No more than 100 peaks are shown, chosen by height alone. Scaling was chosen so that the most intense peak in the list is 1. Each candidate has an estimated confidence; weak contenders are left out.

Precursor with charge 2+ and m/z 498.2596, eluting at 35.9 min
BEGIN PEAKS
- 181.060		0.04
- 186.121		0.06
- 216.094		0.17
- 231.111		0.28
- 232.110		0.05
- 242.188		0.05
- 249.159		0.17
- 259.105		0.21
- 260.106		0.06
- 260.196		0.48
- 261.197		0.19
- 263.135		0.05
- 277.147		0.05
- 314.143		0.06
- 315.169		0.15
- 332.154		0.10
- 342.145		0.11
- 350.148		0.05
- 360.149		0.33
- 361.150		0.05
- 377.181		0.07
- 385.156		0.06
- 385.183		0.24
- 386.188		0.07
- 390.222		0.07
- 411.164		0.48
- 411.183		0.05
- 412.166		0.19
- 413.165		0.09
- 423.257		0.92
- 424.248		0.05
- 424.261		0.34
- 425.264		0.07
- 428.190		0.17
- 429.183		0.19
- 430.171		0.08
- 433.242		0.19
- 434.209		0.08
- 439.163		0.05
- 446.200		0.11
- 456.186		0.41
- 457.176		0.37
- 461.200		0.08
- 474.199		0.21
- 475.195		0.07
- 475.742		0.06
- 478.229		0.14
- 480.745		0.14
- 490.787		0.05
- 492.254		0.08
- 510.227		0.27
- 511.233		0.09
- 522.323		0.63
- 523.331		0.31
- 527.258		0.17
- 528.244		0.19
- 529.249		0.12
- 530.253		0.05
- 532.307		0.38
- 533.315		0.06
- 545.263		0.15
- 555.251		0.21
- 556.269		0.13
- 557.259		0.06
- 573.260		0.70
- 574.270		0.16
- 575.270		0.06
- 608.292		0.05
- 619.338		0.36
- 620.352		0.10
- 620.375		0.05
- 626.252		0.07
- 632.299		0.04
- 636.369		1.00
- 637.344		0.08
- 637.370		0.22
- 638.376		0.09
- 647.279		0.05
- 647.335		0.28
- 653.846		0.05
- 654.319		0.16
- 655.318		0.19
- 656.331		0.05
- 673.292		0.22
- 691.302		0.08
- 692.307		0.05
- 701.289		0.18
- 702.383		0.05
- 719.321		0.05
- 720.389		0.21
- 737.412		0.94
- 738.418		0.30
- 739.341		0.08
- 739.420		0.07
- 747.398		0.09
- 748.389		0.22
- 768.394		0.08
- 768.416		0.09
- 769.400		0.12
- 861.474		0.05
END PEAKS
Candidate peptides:
#1 [-18.0106]-EFTNVYIK	0.75
Neutral mass: 994.505 Da
Fragment assignments: 216.094 [int. TN]; 231.111 [a2]; 259.105 [b2]; 260.106 [b2+i]; 260.196 [y2]; 261.197 [y2+i]; 263.135 [int. VY]; 332.154 [a3]; 342.145 [b3-H2O]; 360.149 [b3]; 361.150 [b3+i]; 377.181 [int. NVY]; 423.257 [y3]; 424.261 [y3+i]; 425.264 [y3+2i]; 446.200 [a4]; 456.186 [b4-H2O]; 457.176 [b4-NH3]; 474.199 [b4]; 522.323 [y4]; 523.331 [y4+i]; 545.263 [a5]; 555.251 [b5-H2O]; 573.260 [b5]; 619.338 [y5-NH3]; 636.369 [y5]; 637.370 [y5+i]; 638.376 [y5+2i]; 720.389 [y6-NH3]; 737.412 [y6]; 738.418 [y6+i]; 739.420 [y6+2i]

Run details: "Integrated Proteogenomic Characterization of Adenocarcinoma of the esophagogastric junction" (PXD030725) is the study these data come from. The sample was taken from Homo sapiens. The sample: material: esophagogastric junction tissue. Proteolysis: trypsin. What were the spectra measured on? autoflex.